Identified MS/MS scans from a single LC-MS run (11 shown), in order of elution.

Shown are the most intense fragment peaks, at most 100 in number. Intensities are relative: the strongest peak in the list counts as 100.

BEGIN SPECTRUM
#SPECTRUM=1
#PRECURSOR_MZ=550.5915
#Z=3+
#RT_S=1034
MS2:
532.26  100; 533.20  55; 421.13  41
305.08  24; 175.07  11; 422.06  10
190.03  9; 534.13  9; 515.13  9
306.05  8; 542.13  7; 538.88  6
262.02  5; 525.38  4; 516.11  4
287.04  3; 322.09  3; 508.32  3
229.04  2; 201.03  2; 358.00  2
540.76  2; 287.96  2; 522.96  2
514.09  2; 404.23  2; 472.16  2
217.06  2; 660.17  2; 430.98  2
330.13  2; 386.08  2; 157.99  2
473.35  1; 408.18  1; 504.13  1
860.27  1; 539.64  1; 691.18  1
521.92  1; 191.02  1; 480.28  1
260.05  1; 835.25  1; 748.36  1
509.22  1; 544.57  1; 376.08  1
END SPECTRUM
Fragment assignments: y10++ (538.88), y2-NH3 (287.04), y1 or a2 (175.07)
Top candidate: MAKAGDIQSGGSDQER, 90%
PTMs: none
Molecular formula: C64H108N22O27S
Calculated mass: 1648.7475 Da
Precursor neutral mass: 1648.753 Da

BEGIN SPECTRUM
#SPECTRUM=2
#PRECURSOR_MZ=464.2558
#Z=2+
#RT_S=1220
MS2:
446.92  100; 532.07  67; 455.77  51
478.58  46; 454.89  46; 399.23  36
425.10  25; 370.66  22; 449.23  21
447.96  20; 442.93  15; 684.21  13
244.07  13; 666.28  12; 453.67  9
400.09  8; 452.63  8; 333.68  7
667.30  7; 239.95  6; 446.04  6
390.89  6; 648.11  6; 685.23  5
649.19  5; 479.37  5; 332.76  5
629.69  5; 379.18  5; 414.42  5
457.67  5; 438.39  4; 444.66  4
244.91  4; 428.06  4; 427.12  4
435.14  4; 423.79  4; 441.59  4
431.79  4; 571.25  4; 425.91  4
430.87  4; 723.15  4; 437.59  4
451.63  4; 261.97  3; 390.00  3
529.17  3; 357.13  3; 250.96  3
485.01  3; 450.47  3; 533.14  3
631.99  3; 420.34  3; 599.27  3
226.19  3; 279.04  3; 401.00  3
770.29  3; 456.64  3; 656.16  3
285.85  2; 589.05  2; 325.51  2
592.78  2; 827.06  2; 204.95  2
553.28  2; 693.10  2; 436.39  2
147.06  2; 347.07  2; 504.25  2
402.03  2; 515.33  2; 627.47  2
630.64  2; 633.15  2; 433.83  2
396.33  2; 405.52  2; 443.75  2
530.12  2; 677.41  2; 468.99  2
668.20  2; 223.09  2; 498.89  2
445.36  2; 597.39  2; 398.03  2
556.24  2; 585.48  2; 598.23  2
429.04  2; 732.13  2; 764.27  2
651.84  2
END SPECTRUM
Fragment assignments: y1 (147.06), y3 (357.13), y5 (529.17), y6 (666.28), b2 (261.97), b3 (399.23), b5 (571.25), b6 (684.21), y2 or b2-H2O (244.07), p-H2O++ (454.89), b3 M+1 (400.09), b6 M+1 (685.23)
Top candidate: FNHTAIPK, 98%
PTMs: none
Molecular formula: C43H66N12O11
Calculated mass: 926.4974 Da
Precursor neutral mass: 926.497 Da

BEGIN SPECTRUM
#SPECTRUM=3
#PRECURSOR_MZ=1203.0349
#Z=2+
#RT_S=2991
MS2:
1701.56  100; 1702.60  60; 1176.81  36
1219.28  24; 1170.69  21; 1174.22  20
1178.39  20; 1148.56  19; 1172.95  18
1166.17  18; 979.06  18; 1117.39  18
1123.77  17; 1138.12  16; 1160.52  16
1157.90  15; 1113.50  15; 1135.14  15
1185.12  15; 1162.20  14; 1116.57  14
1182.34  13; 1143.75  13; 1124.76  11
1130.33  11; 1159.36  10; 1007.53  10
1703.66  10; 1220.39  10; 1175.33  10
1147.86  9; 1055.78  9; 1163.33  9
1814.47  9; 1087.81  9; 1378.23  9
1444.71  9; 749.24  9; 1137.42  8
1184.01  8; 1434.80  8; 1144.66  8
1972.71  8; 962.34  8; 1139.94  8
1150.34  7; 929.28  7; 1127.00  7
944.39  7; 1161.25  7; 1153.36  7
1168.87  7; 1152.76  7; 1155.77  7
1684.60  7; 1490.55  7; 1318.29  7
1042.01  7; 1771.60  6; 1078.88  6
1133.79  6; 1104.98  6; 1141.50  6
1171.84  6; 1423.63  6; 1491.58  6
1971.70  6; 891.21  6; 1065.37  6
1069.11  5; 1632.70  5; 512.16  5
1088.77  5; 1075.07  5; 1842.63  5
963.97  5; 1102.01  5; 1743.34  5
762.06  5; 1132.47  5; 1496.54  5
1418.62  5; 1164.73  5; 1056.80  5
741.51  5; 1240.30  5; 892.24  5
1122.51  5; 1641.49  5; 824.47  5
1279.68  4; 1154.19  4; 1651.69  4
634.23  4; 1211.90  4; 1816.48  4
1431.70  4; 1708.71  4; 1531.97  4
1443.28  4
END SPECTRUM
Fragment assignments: y6 (634.23), y8 (762.06), y9 (891.21), y10 (962.34), y12 (1148.56), y13 (1219.28), y16 (1490.55), y18 (1701.56), y24++ (1159.36), b15 (1443.28), b19 (1771.60), b20 (1842.63), y12-H2O (1130.33), y18-NH3 (1684.60), b13-NH3 (1240.30), b16-H2O (1496.54), y13 M+1 (1220.39), y16 M+1 (1491.58), y18 M+1 (1702.60)
Top candidate: SEEASSLPNGDVAGEAEGAAEGTEK, 99%
PTMs: none
Molecular formula: C96H153N27O45
Calculated mass: 2404.0514 Da
Precursor neutral mass: 2404.055 Da

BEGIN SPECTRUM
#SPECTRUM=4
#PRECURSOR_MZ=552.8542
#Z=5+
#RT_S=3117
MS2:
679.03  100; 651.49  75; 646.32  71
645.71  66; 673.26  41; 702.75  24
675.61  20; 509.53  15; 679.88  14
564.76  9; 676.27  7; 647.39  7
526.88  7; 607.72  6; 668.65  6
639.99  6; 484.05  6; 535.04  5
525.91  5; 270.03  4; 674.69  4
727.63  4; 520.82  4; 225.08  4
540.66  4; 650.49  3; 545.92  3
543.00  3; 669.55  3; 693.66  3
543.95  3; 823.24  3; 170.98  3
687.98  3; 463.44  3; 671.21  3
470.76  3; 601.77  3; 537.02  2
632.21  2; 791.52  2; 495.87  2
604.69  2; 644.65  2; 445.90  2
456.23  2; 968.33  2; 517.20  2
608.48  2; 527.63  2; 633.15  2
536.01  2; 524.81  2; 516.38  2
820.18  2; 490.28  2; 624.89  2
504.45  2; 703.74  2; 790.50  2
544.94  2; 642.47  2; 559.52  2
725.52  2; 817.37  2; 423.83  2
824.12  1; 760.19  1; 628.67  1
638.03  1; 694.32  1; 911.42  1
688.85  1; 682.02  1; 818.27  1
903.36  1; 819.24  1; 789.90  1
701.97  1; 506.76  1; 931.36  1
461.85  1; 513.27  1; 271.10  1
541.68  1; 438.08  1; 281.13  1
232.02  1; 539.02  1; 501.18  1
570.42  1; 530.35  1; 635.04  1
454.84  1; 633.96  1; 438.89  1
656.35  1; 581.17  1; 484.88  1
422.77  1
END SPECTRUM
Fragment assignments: y15+++ (564.76), b9++ (470.76)
Top candidate: ASGEHVTEEEIESLMKDGDKNNDGR, 90%
PTMs: none
Molecular formula: C110H178N34O47S
Calculated mass: 2759.2304 Da
Precursor neutral mass: 2759.235 Da

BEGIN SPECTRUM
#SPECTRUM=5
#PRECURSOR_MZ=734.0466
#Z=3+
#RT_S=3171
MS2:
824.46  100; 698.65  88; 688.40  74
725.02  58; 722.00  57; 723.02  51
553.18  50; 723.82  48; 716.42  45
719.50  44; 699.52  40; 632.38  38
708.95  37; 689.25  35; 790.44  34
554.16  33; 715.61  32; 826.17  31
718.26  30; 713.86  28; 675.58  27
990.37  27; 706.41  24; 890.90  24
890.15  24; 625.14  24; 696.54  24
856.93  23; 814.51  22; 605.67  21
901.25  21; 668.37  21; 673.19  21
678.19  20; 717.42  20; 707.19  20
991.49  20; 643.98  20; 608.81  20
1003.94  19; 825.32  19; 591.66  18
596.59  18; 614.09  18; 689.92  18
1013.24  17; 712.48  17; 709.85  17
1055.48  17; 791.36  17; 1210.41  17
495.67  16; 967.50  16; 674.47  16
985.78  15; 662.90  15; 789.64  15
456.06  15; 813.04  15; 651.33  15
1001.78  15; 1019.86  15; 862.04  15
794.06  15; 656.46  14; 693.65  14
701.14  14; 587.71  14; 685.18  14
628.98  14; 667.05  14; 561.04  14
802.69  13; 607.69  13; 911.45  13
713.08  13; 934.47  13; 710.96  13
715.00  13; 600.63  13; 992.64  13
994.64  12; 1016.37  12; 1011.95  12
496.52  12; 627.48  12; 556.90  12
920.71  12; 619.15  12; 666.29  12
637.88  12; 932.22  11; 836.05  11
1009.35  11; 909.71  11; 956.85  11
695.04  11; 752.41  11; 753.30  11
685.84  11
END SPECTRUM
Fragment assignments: y5 (553.18), y6 (666.29), y12++ (632.38), y14++ (696.54), y20++ (985.78), b17++ (824.46)
Top candidate: ETPAPSPEGATTAPVQIPPSPR, 90%
PTMs: none
Molecular formula: C96H154N26O33
Calculated mass: 2199.1172 Da
Precursor neutral mass: 2199.118 Da

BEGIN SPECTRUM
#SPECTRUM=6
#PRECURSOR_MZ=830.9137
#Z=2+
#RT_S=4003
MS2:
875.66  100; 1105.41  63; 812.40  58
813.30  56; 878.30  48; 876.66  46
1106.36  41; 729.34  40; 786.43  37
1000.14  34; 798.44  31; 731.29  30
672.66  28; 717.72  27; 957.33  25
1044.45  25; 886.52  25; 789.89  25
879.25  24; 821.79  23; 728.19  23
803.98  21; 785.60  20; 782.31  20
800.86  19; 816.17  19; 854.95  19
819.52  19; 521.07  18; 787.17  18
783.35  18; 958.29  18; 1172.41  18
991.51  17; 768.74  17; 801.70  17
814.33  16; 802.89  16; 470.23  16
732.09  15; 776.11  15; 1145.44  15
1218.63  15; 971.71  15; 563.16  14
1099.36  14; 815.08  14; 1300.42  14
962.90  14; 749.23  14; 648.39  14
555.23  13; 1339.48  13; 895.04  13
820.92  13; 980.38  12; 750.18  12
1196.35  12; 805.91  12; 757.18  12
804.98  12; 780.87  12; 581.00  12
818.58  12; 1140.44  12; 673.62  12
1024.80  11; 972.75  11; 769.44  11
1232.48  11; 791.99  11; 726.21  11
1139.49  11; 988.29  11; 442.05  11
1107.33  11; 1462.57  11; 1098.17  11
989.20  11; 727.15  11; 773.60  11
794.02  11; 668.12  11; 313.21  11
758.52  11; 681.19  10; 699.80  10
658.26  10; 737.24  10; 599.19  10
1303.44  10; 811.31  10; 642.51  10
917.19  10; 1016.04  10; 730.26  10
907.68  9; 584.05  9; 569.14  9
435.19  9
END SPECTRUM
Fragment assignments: y3 (435.19), y4 (563.16), y5 (726.21), y6 (886.52), y7 (957.33), y8 (1044.45), y9 (1145.44), y10 (1232.48), y11 (1303.44), b12 (1339.48), b6-H2O (599.19), p-H2O++ (821.79), y7 M+1 (958.29)
Top candidate: LLMASTSAC(+57.02)YQLFR, 90%
PTMs: carbamidomethylation on C9
Molecular formula: C73H117N19O21S2
Calculated mass: 1659.8113 Da
Precursor neutral mass: 1659.813 Da

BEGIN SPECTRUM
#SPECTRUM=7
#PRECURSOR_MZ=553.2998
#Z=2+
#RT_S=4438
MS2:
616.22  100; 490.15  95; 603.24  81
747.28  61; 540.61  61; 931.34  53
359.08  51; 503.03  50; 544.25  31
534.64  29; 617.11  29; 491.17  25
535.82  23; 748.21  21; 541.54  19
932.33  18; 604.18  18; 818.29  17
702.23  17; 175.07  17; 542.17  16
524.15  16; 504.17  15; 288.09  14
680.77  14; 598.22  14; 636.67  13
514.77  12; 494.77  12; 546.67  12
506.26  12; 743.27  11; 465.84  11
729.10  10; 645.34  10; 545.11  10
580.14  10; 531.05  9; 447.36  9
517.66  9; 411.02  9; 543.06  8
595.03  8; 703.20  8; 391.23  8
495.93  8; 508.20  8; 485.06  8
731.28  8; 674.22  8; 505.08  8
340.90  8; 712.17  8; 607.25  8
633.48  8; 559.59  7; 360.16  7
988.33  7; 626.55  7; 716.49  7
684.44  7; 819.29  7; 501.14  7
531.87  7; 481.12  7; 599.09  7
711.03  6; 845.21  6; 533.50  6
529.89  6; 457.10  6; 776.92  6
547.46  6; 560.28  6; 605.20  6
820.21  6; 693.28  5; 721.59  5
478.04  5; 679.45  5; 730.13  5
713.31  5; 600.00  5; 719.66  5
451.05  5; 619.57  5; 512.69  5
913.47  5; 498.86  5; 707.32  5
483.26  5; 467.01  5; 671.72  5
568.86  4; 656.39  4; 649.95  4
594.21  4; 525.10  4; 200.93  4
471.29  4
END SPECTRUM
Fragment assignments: y2 (175.07), y4 (359.08), y5 (490.15), y6 (603.24), y7 (674.22), y8 (731.28), b2 (200.93), b6 (503.03), b7 (616.22), b8 (747.28), b10 (931.34), b11 (988.33), b6-H2O (485.06), b7-H2O (598.22), b10-H2O (913.47), y3 or b3 (288.09), y9 or b9 (818.29), p-H2O++ (544.25), y4 M+1 (360.16), y5 M+1 (491.17), b6 M+1 (504.17), b7-H2O M+1 (599.09), y6 M+1 (604.18), b7 M+1 (617.11), b8 M+1 (748.21), b10 M+1 (932.33)
Top candidate: ISSSGALMALGV, 99%
PTMs: none
Molecular formula: C47H84N12O16S
Calculated mass: 1104.5849 Da
Precursor neutral mass: 1104.585 Da

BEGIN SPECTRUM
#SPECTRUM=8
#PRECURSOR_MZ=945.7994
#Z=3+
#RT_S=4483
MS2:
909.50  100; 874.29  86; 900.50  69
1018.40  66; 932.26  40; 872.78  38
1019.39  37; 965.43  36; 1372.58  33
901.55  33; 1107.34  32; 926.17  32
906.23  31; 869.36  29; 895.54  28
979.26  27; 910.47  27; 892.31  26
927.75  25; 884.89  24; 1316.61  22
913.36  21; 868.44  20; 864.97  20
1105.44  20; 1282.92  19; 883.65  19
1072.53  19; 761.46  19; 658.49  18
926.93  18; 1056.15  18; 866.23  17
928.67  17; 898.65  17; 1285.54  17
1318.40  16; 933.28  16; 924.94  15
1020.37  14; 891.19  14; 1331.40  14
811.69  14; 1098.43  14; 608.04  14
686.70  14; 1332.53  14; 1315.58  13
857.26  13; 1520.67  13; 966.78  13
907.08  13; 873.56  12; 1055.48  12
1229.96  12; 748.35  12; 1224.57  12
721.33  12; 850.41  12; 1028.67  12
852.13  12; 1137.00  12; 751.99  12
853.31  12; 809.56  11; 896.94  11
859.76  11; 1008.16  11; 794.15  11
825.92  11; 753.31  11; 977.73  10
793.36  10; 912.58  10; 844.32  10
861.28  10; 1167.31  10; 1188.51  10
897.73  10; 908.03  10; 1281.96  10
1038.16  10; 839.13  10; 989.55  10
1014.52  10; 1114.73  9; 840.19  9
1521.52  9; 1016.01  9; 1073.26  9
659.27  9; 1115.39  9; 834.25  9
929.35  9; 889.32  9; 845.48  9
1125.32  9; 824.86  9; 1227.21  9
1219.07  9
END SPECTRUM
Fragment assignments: y7 (721.33), y8 (834.25), y10 (1018.40), y11 (1105.44), y13 (1315.58), y13++ (658.49), y14 (1372.58), y14++ (686.70), y16++ (825.92), b13 (1520.67), b14++ (809.56), b16++ (909.50), b21++ (1137.00), b16-H2O++ (900.50), y10 M+1 (1019.39), b13 M+1 (1521.52)
Top candidate: QAYHEINTDLFMGPLSPSLSAESSLK, 90%
PTMs: none
Molecular formula: C125H195N31O42S
Calculated mass: 2834.3797 Da
Precursor neutral mass: 2834.376 Da

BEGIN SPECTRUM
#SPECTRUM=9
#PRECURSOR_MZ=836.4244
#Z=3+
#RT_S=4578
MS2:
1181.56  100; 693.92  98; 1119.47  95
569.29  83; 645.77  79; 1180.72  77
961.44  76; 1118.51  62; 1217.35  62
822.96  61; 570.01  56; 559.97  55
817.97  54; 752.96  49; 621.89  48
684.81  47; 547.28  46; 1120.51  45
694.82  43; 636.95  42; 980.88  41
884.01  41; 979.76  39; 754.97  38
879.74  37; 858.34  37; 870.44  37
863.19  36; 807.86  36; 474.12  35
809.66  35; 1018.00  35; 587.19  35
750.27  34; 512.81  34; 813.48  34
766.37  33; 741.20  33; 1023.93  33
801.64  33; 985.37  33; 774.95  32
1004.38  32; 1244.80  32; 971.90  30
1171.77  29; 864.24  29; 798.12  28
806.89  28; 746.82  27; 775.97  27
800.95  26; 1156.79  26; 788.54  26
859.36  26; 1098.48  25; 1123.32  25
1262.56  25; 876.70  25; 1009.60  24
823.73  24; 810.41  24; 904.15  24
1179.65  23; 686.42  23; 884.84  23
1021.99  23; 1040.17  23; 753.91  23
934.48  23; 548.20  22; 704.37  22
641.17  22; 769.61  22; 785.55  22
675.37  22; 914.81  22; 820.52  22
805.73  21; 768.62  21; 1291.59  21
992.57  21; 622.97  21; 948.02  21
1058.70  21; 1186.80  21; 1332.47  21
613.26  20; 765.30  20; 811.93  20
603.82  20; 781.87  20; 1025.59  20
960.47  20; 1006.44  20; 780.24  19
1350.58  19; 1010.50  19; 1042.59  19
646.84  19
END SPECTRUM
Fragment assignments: y4 (474.12), y5 (587.19), y6 (750.27), y8 (934.48), y11++ (645.77), y13++ (774.95), y15++ (884.01), y16++ (948.02), y17++ (1004.38), y18++ (1040.17), b6 (613.26), b15++ (822.96), b16++ (879.74), b17++ (961.44), b18++ (1018.00), b21++ (1181.56), y5-H2O (569.29), b8-H2O (810.41)
Top candidate: LVESAIQSMEEPQMALYLQQAK, 90%
PTMs: none
Molecular formula: C109H179N27O36S2
Calculated mass: 2506.2447 Da
Precursor neutral mass: 2506.251 Da

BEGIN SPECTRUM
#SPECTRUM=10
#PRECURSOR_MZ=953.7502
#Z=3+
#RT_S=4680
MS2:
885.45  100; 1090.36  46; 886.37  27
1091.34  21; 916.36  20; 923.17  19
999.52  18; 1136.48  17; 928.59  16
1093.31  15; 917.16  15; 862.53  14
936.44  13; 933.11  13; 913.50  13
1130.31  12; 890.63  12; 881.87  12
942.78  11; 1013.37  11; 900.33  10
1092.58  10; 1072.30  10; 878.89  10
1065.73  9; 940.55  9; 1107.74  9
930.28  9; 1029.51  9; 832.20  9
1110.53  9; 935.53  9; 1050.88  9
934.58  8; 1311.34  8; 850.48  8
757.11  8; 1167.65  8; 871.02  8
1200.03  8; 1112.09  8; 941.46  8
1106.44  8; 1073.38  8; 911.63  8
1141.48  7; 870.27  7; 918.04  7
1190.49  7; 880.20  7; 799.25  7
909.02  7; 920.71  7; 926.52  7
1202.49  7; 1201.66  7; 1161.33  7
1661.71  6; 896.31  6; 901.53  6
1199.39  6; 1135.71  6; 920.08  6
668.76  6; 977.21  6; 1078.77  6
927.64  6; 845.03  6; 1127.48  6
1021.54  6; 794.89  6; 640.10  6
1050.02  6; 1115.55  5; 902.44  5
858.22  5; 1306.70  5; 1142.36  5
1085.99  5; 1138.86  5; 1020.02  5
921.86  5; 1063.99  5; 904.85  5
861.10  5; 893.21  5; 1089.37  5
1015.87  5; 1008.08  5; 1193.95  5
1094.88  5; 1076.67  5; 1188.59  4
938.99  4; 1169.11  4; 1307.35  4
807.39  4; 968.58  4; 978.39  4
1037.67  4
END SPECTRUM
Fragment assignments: y6 (799.25), y7 (900.33), y8 (1013.37), y10 (1199.39), y16++ (885.45), y18++ (999.52), y20++ (1136.48), b9 (977.21), b10 (1090.36), b10-H2O (1072.30), y7 M+1 (901.53), b9 M+1 (978.39), b10-H2O M+1 (1073.38), b10 M+1 (1091.34)
Top candidate: ADSAIMSWDIPEDDGGGEITC(+57.02)YSIEK, 90%
PTMs: carbamidomethylation on C21
Molecular formula: C121H183N29O47S2
Calculated mass: 2858.2263 Da
Precursor neutral mass: 2858.229 Da

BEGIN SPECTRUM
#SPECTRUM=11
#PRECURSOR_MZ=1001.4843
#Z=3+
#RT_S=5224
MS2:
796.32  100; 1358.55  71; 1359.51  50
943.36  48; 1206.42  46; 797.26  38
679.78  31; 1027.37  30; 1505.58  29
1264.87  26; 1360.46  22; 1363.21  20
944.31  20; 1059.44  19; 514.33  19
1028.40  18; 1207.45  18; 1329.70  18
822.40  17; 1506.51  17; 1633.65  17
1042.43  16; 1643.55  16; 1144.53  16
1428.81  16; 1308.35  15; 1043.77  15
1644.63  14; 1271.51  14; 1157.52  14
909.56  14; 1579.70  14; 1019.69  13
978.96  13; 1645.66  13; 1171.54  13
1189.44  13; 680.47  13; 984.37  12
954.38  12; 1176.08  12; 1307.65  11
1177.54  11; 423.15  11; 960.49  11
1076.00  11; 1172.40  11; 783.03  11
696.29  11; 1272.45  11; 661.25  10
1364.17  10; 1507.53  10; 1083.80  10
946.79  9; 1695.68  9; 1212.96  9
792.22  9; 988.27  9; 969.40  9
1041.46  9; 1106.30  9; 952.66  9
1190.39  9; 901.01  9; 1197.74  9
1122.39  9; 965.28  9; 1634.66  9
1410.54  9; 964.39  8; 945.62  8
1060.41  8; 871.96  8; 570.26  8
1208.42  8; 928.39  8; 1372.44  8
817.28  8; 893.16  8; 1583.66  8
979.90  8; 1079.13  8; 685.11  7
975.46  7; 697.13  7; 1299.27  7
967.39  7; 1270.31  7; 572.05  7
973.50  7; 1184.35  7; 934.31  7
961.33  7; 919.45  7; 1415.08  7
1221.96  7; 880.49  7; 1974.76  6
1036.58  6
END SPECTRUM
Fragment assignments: y5 (661.25), y9 (1144.53), y10 (1307.65), y15++ (919.45), y23+++ (945.62), b5 (572.05), b6 (685.11), b8 (954.38), b12 (1410.54), b15 (1695.68), b19++ (1106.30), b20++ (1171.54), b21++ (1264.87), b22++ (1308.35), b23++ (1372.44), b24++ (1428.81), y16-H2O++ (967.39), b14-H2O++ (783.03), b22-H2O++ (1299.27), b23-H2O++ (1363.21), y6 or b14++ (792.22)
Top candidate: (-17.03)-QGC(+57.02)NEILRPDMLTALYNTHMWSQIK, 99%
PTMs: cyclisation to pyroglutamate on the N-terminus and carbamidomethylation on C3
Molecular formula: C131H204N36O39S3
Calculated mass: 3001.4249 Da
Precursor neutral mass: 3001.431 Da

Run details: Digestion: trypsin. Fragment ions were generated by CID. Expect fragment mass errors of up to 0.5 m/z.